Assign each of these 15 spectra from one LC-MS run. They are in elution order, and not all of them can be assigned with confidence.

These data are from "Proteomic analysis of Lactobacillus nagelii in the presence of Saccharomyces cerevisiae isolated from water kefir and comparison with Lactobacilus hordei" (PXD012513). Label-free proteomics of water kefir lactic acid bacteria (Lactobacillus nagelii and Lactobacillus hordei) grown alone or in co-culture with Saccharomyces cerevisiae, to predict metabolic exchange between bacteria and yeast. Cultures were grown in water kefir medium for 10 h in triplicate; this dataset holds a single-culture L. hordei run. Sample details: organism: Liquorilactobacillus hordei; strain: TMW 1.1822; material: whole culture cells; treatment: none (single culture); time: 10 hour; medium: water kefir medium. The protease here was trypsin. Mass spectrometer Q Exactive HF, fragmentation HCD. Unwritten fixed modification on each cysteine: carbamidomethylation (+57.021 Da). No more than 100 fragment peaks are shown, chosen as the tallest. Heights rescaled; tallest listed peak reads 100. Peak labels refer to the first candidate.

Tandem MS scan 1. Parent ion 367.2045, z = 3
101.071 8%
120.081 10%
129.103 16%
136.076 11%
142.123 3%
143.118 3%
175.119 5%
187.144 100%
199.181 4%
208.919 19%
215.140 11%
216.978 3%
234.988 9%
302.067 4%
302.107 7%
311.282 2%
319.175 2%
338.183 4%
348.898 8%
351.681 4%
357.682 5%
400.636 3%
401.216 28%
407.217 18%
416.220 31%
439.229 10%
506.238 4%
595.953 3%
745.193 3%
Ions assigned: -
Peptide call: no confident match

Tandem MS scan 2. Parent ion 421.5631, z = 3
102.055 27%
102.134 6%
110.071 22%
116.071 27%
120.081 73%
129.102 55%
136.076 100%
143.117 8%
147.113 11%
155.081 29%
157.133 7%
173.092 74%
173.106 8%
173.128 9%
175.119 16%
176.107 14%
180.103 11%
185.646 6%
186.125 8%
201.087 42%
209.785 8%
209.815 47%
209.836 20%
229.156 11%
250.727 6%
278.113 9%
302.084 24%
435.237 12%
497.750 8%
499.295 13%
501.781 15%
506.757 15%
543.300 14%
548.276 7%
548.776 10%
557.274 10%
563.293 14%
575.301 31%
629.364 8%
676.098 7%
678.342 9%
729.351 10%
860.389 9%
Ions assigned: -
Peptide call: unknown

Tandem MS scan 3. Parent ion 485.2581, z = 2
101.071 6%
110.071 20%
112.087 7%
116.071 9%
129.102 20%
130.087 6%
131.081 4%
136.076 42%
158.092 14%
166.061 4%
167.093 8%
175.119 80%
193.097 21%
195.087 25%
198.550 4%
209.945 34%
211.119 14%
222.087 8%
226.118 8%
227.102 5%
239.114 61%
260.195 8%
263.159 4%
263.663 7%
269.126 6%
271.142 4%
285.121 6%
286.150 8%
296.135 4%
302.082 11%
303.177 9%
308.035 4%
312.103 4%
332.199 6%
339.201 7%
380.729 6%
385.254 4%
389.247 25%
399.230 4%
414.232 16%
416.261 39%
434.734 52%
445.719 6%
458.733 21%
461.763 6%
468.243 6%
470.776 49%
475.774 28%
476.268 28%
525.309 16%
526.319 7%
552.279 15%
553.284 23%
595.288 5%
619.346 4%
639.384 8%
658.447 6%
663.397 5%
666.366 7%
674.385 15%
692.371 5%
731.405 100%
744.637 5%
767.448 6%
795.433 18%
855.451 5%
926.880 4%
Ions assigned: 175.119 y1, 674.385 y5, 731.405 y6, 434.734 y7++, 239.114 b2, 296.135 b3, 158.092 y1-NH3, 399.230 y3-H2O, 211.119 a2, 110.071 imm. H, 112.087 imm. R-NH3
Peptide call: THGKEEIR
ID confidence: about even
Runners-up: none in contention

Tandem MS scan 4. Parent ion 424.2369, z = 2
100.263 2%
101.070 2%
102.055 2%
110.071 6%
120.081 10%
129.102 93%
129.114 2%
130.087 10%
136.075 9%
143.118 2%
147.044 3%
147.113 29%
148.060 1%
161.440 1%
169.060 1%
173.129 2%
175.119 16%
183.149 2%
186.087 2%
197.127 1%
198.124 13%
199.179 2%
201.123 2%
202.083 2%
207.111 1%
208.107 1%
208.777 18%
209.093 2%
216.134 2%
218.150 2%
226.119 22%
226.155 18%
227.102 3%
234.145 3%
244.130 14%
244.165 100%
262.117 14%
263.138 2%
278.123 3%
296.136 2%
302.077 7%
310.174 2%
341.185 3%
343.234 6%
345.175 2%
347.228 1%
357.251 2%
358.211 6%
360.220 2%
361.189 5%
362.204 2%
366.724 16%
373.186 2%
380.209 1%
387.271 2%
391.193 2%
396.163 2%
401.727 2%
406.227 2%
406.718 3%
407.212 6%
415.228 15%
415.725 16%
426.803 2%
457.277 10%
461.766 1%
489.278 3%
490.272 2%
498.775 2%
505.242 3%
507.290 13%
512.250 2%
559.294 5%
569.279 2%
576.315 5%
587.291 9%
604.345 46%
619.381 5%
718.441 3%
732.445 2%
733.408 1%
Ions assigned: -
Peptide call: unknown

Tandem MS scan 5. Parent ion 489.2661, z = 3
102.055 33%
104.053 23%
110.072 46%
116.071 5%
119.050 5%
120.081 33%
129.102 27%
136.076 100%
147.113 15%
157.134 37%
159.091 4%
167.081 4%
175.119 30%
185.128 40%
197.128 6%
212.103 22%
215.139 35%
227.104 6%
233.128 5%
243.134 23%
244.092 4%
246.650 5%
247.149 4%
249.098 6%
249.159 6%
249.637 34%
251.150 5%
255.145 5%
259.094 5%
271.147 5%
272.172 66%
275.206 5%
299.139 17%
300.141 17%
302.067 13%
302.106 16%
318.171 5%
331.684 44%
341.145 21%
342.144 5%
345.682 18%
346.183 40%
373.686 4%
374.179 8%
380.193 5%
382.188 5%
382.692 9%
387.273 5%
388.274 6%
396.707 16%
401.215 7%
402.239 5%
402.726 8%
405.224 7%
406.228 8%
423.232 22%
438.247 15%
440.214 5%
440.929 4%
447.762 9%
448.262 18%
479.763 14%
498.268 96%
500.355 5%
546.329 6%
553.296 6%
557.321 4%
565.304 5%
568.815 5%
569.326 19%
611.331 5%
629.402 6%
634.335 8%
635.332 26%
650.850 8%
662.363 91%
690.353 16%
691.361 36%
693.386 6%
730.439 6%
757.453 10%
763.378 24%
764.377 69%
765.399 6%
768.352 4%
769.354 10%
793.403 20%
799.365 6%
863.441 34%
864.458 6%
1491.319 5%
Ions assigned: -
Peptide call: no reliable match

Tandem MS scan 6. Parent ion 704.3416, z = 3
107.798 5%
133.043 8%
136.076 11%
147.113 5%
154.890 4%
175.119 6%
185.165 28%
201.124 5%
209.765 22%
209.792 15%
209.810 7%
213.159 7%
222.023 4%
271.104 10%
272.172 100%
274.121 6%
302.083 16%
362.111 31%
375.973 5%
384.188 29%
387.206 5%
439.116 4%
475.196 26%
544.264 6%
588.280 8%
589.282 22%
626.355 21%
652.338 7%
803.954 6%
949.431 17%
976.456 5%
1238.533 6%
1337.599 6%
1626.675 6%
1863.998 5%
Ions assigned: -
Peptide call: unassigned

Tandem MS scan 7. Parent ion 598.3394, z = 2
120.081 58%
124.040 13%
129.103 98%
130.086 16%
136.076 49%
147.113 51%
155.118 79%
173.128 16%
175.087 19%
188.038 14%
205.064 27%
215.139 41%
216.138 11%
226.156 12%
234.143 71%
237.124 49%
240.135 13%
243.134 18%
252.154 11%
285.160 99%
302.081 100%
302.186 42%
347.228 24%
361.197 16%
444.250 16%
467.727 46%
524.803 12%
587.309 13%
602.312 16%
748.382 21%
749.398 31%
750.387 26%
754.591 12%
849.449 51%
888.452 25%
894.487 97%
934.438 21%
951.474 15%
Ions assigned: -
Peptide call: unknown

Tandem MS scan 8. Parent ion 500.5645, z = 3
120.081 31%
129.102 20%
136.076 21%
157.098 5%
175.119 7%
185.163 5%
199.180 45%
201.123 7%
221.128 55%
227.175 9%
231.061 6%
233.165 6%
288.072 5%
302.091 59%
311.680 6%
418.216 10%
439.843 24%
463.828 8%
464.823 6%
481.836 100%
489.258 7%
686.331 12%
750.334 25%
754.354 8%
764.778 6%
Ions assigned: -
Peptide call: no reliable match

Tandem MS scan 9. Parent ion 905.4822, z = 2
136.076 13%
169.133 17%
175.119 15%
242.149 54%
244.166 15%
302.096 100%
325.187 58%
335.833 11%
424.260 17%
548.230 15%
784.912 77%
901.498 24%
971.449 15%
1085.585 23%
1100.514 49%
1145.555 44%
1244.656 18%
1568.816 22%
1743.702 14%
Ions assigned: 901.498 y8, 1568.816 y14, 784.912 y14++, 242.149 b2, 325.187 int(QPV)
Peptide call: LQPVQVDEPSINETIK
ID confidence: highly likely
Runners-up: none in contention
Modifications: none; Elemental formula: C79H132N20O28; Share of listed intensity explained: 39%; Protein match: ATP-dependent Clp protease ATP-binding subunit (BSQ49_08760, A0A3S6QQH0)

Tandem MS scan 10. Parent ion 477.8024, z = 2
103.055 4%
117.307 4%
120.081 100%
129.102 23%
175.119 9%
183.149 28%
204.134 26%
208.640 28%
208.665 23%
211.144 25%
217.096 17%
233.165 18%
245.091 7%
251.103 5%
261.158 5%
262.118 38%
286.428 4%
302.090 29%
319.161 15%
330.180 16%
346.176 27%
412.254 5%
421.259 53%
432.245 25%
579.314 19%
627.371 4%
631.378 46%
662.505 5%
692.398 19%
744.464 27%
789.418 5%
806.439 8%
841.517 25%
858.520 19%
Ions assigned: 175.119 y1, 631.378 y5, 744.464 y6, 841.517 y7, 421.259 y7++, 211.144 b2, 412.254 y7-H2O++, 183.149 a2
Peptide call: IPLTELIR
ID confidence: more likely than not
Runners-up: none in contention

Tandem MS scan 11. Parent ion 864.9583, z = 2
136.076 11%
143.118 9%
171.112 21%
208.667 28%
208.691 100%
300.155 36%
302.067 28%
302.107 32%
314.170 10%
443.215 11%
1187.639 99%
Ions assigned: 1187.639 y11, 171.112 b2, 300.155 b3, 143.118 a2
Peptide call: AVELEPLLTSPEMTAK
ID confidence: about even
Runners-up: none in contention

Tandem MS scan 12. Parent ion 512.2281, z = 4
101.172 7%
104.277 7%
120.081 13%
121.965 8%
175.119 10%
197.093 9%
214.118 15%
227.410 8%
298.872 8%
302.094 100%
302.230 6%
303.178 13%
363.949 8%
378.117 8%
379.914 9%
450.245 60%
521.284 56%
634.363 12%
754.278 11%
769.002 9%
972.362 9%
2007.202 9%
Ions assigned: -
Peptide call: not identified

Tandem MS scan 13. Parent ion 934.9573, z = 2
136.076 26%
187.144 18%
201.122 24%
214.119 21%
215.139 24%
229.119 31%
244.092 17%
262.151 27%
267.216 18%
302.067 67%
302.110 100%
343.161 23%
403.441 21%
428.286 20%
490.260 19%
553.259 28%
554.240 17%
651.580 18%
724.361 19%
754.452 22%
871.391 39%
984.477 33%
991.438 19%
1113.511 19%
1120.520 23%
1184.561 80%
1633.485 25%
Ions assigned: -
Peptide call: unassigned

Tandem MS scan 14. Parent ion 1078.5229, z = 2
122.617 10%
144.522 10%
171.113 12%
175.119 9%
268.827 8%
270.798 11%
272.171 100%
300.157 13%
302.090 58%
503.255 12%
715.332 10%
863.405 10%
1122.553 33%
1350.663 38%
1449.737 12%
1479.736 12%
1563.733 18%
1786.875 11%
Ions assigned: 175.119 y1, 503.255 y4, 1122.553 y10, 1350.663 y12, 1449.737 y13
Peptide call: FASTWNVDLGSAQLYDVNR
ID confidence: highly likely
Runners-up: none in contention
Modifications: none; Elemental formula: C96H142N26O31; Share of listed intensity explained: 27%; Protein match: Exopolyphosphatase (BSQ49_04585, A0A3S6QTD3)

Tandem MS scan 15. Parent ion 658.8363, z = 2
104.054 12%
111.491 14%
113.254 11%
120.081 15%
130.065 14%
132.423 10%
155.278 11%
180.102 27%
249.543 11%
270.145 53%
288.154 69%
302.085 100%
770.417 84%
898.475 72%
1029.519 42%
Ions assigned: 770.417 y6, 898.475 y7, 1029.519 y8, 288.154 b3, 270.145 b3-H2O, 104.054 imm. M, 120.081 imm. F
Peptide call: SSLMQLSTFFR
ID confidence: highly likely
Runners-up: none in contention
Modifications: none; Elemental formula: C59H93N15O17S; Share of listed intensity explained: 64%; Protein match: histidine kinase (BSQ49_11680, A0A3Q8CL09)